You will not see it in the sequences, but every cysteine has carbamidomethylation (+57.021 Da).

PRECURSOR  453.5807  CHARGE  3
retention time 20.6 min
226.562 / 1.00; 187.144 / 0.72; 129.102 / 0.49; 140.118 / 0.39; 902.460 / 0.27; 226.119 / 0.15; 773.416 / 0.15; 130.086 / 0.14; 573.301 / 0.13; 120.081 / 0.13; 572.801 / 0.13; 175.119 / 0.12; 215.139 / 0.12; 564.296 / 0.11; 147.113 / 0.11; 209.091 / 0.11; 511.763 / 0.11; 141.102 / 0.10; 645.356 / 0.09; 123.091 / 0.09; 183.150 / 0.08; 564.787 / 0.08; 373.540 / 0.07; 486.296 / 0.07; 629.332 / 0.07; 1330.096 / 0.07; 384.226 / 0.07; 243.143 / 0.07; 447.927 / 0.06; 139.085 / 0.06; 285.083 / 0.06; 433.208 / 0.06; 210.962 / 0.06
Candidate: TLNKEQEEVLR, confident
Mods: none
Molecular formula: C57H99N17O21
Error: +0.1 ppm
Intensity explained: 31%
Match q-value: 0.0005
Measured neutral mass: 1357.720 Da
Stretches of unproven order: T1-L2, N3-K4, E7-L10
Assigned peaks:
| m/z | ion |
|---|---|
| 175.119 | y1 +R |
| 645.356 | y5 |
| 773.416 | y6 +Q |
| 902.460 | y7 +E |
| 572.801 | y9^2 +NK |
| 215.139 | b2 +TL |
| 187.144 | a2 |
| 573.301 | y9^2 isotope |

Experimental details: Material from Arabidopsis thaliana was analysed. Co-immunoprecipitation proteomics from Arabidopsis analysed on an Orbitrap Exploris 480. Proteins were subjected to digestion with trypsin. Mass spectrometer: Orbitrap Exploris 480. Fragmentation method: HCD.